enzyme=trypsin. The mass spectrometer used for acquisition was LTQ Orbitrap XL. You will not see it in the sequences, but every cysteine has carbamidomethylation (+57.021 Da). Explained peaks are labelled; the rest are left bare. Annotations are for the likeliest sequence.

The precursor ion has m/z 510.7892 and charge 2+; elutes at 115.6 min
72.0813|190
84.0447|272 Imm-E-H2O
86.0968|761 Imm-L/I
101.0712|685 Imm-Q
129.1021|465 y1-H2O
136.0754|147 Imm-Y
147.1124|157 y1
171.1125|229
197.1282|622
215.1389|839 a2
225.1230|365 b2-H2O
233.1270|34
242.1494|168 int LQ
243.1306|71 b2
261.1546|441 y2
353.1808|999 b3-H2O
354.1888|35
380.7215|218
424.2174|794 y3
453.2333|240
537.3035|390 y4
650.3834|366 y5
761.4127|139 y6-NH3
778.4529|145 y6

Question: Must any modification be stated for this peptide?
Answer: No, none.

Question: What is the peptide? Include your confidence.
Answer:
1. ELQLIYNK [99%]

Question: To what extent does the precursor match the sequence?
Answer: Referenced to the computed m/z of 510.7898, the error is -1.3 ppm.

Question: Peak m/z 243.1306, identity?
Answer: The ion b2 gives the peak at m/z 243.1306; it corresponds to the first 2 residues (EL), charge 1+.